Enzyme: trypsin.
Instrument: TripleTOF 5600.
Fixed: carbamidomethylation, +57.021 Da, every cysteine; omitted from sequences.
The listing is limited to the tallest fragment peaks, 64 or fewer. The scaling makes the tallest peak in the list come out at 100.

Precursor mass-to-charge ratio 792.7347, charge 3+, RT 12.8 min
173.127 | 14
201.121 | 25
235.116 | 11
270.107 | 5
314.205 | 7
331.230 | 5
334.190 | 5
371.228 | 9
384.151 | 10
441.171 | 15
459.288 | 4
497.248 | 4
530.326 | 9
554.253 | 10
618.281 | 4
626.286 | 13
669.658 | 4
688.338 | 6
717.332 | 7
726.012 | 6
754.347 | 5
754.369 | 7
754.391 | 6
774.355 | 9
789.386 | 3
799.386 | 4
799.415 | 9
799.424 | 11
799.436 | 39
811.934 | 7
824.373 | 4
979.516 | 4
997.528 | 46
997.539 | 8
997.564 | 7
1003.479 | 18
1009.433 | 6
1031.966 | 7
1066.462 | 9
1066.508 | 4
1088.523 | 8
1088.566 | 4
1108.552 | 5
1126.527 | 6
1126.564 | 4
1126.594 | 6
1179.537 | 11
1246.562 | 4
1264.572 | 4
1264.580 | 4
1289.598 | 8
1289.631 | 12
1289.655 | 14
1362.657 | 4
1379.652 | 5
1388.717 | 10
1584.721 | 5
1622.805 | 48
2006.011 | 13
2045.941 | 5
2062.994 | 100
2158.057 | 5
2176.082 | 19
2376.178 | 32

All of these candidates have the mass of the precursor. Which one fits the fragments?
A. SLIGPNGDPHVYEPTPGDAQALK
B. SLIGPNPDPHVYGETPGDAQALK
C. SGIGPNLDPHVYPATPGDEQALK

Option A. Number of matched b and y ions: 20 for A, 13 for B and 8 for C.

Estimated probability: 99%
Explained peaks: 331.230 is y3 +ALK, 459.288 is y4 +Q, 530.326 is y5 +A, 799.436 is y8 +PGD, 997.528 is y10 +PT, 1126.564 is y11 +E, 1289.631 is y12 +Y, 1388.717 is y13 +V, 1622.805 is y15 +PH, 1003.479 is y19++, 2062.994 is y20 +G, 2176.082 is y21 +I, 1088.523 is y21++, 201.121 is b2 +SL, 314.205 is b3 +I, 371.228 is b4 +G, 754.369 is b8, 1379.652 is b13, 789.386 is b15++ +PT, 2045.941 is b20, 979.516 is y10-H2O, 1108.552 is y11-H2O, 754.391 is y14-H2O++, 2158.057 is y21-H2O, 173.127 is a2, 2376.178 is p, 235.116 is int PH, 270.107 is int GDP, 384.151 is int PNGD, 497.248 is int PHVY, 626.286 is int PHVYE